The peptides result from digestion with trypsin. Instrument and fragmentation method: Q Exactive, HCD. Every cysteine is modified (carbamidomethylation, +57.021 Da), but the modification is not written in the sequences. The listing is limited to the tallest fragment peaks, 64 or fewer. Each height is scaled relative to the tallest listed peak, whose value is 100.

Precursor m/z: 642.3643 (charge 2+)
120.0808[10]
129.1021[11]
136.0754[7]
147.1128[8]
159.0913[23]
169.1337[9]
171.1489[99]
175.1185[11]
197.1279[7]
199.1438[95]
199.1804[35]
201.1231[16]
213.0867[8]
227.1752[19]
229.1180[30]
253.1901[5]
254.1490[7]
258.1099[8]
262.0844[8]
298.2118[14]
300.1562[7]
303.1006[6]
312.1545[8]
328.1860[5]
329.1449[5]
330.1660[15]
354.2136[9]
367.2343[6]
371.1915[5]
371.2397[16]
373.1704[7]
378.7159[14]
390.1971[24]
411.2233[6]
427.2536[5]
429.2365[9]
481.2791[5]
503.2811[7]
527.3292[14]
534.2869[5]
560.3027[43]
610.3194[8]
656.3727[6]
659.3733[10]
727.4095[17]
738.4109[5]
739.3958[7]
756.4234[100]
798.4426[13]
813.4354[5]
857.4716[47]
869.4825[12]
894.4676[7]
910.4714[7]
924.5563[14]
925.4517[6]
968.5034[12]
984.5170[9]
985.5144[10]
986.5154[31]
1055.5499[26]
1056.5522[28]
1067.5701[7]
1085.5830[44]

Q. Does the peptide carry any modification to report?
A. No, none.

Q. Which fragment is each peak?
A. 147.11 (y_1 +K) | 390.20 (y_3 +NE) | 503.28 (y_4 +L) | 560.30 (y_5 +G) | 659.37 (y_6 +V) | 756.42 (y_7 +P) | 378.72 (y_7^2+) | 857.47 (y_8 +T) | 429.24 (y_8^2+) | 986.52 (y_9 +E) | 1085.58 (y_10 +V) | 199.14 (b_2 +VV) | 298.21 (b_3 +V) | 427.25 (b_4 +E) | 129.10 (y_1-H2O) | 373.17 (y_3-NH3) | 738.41 (y_7-H2O) | 739.40 (y_7-NH3) | 968.50 (y_9-H2O) | 1067.57 (y_10-H2O) | 534.29 (y_10-H2O^2+) | 171.15 (a_2) | 169.13 (internal-PV-CO) | 197.13 (internal-PV) | 201.12 (internal-VE-CO) | 229.12 (internal-VE) | 254.15 (internal-PVG) | 312.15 (internal-VET-H2O) | 328.19 (internal-VVE) | 330.17 (internal-VET) | 367.23 (internal-PVGL) | 481.28 (internal-PVGLN) | 610.32 (internal-PVGLNE)

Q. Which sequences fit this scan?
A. {"VVVETPVGLNEK": "firm"}
Likely also present: ILADAAAEGVPVR (2+), giving 175.12 (y_1) | 227.18 (b_2) | 371.24 (y_3) | 527.33 (y_5) | 656.37 (y_6) | 727.41 (y_7) | 798.44 (y_8) | 869.48 (y_9) | 1055.55 (y_11)